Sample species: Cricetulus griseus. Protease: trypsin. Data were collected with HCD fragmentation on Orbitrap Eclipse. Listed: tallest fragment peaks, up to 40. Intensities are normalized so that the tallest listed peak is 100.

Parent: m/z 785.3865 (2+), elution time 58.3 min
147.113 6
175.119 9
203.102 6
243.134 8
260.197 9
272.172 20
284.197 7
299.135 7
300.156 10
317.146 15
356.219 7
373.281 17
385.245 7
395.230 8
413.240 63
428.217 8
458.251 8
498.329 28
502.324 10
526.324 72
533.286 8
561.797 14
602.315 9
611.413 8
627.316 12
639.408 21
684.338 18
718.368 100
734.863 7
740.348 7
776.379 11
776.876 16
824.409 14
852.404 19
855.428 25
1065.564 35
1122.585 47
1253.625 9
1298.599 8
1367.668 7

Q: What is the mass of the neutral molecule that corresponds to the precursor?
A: Multiplying (m/z − 1.00728) by 2 gives a neutral mass of 1568.758 Da.

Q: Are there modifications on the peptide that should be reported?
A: No, none to report.

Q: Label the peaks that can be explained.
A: y1 +R 175.119, y2 +P 272.172, y3 +W 458.251, y5 +PY 718.368, y6 +H 855.428, y6^2 428.217, y8 +PL 1065.564, y8^2 533.286, y9 +G 1122.585, y9^2 561.797, y10 +M 1253.625, y10^2 627.316, y11 +N 1367.668, y11^2 684.338, y12^2 +T 734.863, b2 +TT 203.102, b3 +N 317.146, b8 852.404, b11 +PYW 1298.599, b3-H2O 299.135, a8 824.409, p-H2O^2 776.379, p-NH3^2 776.876

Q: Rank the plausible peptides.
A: TTNMGPLHPYWPR
Chance of being right: 0.99